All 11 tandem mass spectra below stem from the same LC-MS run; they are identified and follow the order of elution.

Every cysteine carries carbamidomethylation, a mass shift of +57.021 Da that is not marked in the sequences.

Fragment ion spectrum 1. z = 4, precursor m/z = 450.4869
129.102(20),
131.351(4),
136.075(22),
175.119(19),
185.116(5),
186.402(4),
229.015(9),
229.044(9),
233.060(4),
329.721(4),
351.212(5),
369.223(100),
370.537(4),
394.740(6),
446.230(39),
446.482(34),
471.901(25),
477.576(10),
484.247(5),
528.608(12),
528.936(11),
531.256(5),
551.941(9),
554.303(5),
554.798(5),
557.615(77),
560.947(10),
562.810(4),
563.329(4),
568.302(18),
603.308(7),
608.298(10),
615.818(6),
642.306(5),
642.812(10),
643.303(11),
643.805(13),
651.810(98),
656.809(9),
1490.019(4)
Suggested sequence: KSSRAEVRTHYDPPR
Probability: 0.90
Precursor mass error: -2.7 ppm
Ion assignments:
369.22,y3+
557.62,y14+++
446.23,precursor-NH3++++
446.48,precursor-NH3++++ M+1
136.08,immonium Y
175.12,y1+
568.30,b10-NH3++
528.61,y13+++
477.58,b12+++
351.21,y3-H2O+
185.12,y3++
484.25,y4+

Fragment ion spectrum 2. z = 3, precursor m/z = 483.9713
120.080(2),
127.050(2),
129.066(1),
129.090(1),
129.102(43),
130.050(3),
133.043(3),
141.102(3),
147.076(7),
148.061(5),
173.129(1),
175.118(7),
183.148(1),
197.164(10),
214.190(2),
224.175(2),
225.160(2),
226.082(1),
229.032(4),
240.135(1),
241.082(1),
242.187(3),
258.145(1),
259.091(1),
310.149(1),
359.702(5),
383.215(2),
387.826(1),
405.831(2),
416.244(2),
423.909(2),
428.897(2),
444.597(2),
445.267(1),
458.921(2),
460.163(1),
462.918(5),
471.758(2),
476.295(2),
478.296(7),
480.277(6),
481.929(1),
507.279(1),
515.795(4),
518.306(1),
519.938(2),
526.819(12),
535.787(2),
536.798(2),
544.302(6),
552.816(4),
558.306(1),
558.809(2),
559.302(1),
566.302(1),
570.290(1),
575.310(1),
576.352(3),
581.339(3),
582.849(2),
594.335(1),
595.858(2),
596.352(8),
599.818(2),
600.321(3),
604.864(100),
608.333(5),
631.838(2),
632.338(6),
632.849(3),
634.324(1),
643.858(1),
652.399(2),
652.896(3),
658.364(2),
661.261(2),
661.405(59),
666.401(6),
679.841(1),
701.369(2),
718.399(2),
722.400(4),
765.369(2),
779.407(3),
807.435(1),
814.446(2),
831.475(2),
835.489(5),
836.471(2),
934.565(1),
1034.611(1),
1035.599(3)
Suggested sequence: KIGVTVLSRIHAR
Probability: 0.99
Precursor mass error: -1.3 ppm
Ion assignments:
604.86,y11++
661.41,y12++
526.82,y9++
596.35,y11-NH3++
175.12,y1+
478.30,precursor-NH3+++
835.49,y7-NH3+
722.40,y6-NH3+
652.90,y12-NH3++
141.10,b3-H2O++
1035.60,y9-NH3+
242.19,b2+
576.35,y10++
595.86,y11-H2O++
224.18,b2-H2O+
214.19,a2+
476.30,y8++
225.16,b2-NH3+
383.22,y3+
652.40,y5+
934.57,y8-NH3+
1034.61,y9-H2O+
258.15,int(GVT)
240.14,int(GVT-H2O)
518.31,y9-NH3++

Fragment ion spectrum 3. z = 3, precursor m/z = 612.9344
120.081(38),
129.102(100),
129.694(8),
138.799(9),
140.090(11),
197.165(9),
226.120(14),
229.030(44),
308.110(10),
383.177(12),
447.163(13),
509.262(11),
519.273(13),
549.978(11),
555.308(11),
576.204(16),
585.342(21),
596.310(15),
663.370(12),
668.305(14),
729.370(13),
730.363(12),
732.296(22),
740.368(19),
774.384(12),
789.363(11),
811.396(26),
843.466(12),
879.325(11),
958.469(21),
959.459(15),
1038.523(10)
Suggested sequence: KAPQEADAFM[Oxidation]GVESGHM[Oxidation]
Probability: 0.90
Precursor mass error: -0.3 ppm
Ion assignments:
120.08,immonium F
811.40,b8+
732.30,y7+
958.47,b9+
740.37,b7+
576.20,y5+
447.16,y4+
879.33,y8+

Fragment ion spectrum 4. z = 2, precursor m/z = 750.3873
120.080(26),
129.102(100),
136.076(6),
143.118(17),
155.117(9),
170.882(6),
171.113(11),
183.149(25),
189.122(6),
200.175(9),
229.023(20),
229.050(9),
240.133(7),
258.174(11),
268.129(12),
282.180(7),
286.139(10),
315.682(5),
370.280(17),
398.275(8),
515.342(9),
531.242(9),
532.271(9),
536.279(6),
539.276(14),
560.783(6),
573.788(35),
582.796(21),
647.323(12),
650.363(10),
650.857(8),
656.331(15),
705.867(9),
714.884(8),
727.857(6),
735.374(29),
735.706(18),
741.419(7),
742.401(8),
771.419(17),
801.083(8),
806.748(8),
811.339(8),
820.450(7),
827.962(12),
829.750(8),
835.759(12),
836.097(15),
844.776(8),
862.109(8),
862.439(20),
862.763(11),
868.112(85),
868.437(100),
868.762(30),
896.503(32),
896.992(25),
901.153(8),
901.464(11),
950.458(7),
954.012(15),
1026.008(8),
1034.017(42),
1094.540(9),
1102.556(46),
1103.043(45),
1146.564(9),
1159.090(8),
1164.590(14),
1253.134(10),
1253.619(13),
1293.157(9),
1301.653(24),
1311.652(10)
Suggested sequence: KCLHPLANETFVA
Probability: 0.90
Precursor mass error: -0.1 ppm
Ion assignments:
573.79,b10-H2O++
120.08,immonium F
582.80,b10++
656.33,b11++
1164.59,b10+
539.28,b4+
647.32,b11-H2O++
171.11,y2-H2O+
1311.65,b11+
1146.56,b10-H2O+
532.27,b9++
705.87,b12++
820.45,b7+
189.12,y2+

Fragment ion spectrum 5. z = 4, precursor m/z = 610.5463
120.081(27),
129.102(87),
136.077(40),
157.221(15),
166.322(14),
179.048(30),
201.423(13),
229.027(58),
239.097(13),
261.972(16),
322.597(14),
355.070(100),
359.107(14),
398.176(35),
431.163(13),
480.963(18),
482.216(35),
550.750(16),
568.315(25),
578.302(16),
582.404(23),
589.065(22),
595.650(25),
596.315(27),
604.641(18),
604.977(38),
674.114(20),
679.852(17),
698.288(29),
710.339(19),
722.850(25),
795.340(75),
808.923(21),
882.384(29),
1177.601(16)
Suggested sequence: KSDLHEVKQEYSISPTDFCR
Probability: 0.90
Precursor mass error: +1.0 ppm
Ion assignments:
795.34,y6+
136.08,immonium Y
482.22,y3+
398.18,y6++
882.38,y7+
698.29,y5+
120.08,immonium F
722.85,b12++
710.34,b6+

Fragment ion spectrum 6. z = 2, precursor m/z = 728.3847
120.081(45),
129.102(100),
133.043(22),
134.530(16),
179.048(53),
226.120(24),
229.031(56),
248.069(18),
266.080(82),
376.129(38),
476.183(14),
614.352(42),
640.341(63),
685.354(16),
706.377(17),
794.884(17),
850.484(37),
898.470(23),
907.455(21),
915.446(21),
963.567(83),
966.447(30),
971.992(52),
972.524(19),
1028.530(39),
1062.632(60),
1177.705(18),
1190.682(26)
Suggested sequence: KASAGPQPLLVQSC
Probability: 0.90
Precursor mass error: -0.2 ppm
Ion assignments:
963.57,b10+
266.08,y2+
640.34,b7+
1062.63,b11+
179.05,y1+
376.13,y3-H2O+
850.48,b9+
1190.68,b12+
226.12,int(PQ)
133.04,immonium C(cam)
248.07,y2-H2O+
476.18,y4-NH3+

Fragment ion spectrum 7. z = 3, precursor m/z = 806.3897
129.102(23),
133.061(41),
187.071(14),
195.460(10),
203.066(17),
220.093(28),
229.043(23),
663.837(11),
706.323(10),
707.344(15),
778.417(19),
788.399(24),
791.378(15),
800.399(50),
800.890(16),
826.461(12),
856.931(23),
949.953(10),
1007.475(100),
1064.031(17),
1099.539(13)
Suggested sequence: KARNLQDGQISDTGDLGEDIASN
Probability: 0.90
Precursor mass error: +0.3 ppm
Ion assignments:
1007.48,b19++
800.40,b15++
133.06,y1+
220.09,y2+
856.93,b16++
1064.03,b20++
203.07,y2-NH3+
791.38,b15-H2O++
187.07,int(GE)
1099.54,b21++
826.46,b7+
663.84,b12++
949.95,b18++

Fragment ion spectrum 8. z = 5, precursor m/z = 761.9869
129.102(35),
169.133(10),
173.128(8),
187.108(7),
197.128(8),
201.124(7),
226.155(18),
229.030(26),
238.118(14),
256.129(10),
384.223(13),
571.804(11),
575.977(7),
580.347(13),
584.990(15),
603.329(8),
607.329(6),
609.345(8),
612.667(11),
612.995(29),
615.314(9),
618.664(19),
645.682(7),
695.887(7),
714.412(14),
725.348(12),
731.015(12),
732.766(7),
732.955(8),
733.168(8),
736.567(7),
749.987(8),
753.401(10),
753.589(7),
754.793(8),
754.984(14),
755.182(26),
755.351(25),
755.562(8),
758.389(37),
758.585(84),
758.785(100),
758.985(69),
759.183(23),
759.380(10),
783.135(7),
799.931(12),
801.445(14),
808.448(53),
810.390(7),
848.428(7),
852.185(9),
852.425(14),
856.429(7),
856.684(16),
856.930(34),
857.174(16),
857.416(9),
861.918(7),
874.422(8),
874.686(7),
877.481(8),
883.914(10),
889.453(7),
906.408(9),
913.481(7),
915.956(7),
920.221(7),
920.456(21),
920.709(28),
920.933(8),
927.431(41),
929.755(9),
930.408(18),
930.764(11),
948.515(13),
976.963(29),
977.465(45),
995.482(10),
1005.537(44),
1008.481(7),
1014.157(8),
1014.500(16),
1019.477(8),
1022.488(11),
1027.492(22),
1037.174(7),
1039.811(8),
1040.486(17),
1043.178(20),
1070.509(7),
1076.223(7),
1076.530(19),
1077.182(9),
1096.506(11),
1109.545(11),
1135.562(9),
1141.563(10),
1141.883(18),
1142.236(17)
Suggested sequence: KPSAPVVSGPAARATPQHTVSFTCESHGFSPRDITL
Probability: 0.99
Precursor mass error: -0.6 ppm
Ion assignments:
758.79,precursor-NH3^5 M+1
758.59,precursor-NH3^5
758.99,precursor-NH3^5 M+2
808.45,b17++
977.47,y17++ M+1
1005.54,y9+
927.43,y16++
758.39,precursor-H2O^5
976.96,y17++
759.18,precursor-NH3^5 M+3
1027.49,y18++
1043.18,y29+++
618.66,b19+++
226.16,b2+
1014.50,y28+++ M+1
584.99,b18+++
714.41,y6+
801.45,y7+
238.12,int(PSA-H2O)
580.35,b6+
384.22,b4+
948.52,y8+
731.02,y19+++
799.93,b17-NH3++
571.80,y10++
1141.56,y32+++
256.13,int(PSA)
883.91,y15++
615.31,y11++
1014.16,y28+++
695.89,b15++
810.39,y14++

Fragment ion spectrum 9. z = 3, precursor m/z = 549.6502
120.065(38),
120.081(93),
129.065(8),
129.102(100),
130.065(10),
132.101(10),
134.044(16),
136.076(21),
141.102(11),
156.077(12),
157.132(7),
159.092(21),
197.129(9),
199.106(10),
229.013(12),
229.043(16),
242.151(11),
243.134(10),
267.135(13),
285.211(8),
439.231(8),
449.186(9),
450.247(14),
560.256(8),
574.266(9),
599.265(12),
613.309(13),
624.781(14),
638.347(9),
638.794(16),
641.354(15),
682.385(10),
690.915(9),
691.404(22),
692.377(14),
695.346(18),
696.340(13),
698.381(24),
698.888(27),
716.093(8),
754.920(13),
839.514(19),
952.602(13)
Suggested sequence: KGKGILGNAIKWNFT
Probability: 0.90
Precursor mass error: -1.0 ppm
Ion assignments:
120.08,immonium F
120.07,y1+
159.09,immonium W
839.51,b9+
695.35,y5+
267.14,y2+
952.60,b10+
682.39,b13-NH3++
690.92,b13++

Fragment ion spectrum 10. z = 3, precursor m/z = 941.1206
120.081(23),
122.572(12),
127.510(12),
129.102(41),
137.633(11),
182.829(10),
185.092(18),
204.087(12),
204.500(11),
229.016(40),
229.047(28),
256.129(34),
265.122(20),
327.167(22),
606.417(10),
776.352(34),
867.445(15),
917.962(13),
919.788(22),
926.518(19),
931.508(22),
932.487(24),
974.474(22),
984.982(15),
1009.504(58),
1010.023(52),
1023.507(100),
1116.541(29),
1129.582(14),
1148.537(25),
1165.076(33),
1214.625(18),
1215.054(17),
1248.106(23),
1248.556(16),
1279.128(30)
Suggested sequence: [Acetyl]-AAAAAQGGGGGEPRRTEGVGPGVPGEVEM[Oxidation]V
Probability: 0.90
Precursor mass error: -2.2 ppm
Ion assignments:
1023.51,b23++
256.13,b3+
776.35,y7+
1165.08,b26++
1279.13,b28++
932.49,y18-H2O++
1248.11,y26++
919.79,precursor-CH4SO+++
327.17,b4+
265.12,y2+
185.09,b2+

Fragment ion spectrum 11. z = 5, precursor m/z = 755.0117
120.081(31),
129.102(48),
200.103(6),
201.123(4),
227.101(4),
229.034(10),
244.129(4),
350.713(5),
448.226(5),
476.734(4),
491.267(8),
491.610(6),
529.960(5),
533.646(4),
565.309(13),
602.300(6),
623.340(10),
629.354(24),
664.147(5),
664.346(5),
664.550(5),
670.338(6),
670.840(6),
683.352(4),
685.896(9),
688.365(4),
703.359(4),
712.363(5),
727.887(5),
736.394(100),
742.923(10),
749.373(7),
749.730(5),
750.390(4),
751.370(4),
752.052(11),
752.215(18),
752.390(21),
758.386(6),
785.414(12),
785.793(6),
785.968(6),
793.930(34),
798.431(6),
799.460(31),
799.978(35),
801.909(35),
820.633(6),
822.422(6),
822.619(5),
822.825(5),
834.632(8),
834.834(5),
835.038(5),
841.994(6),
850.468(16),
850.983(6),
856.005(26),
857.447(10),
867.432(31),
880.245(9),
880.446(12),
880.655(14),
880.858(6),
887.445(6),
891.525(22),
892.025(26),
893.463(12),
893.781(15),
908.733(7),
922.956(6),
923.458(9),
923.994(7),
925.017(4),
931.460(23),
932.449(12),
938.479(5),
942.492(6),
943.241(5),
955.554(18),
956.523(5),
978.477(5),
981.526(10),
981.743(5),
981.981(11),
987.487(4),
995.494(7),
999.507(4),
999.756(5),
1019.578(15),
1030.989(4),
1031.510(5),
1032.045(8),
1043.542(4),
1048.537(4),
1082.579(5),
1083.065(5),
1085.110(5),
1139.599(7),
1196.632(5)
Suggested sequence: KIKVSNTLESRLDLIAQQMMPEVRGALFGANANR
Probability: 0.90
Precursor mass error: +3.6 ppm
Ion assignments:
736.39,y14++
801.91,y15++
799.46,b14++
867.43,y16++
120.08,immonium F
892.03,b16++ M+1
856.01,b15++
931.46,y17++
891.53,b16++
955.55,b17++
1019.58,b18++
623.34,y12++
742.92,b13++
923.46,y17-NH3++ M+1
491.27,y14+++
749.37,y7+
995.49,y18++
922.96,y17-NH3++
602.30,y6+
727.89,y14-NH3++
1085.11,b19++
1030.99,y19++

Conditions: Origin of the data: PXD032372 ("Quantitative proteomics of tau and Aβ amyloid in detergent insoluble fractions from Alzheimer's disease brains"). Source organism: Homo sapiens. Sarkosyl-insoluble pellets from frontal cortex of Alzheimer's disease brains were analysed by quantitative proteomics to measure amyloid-beta and tau peptides and their modifications. All runs are from AD brains; there is no control group. Digested with Lys-N. Recorded with HCD fragmentation (instrument: Orbitrap Eclipse).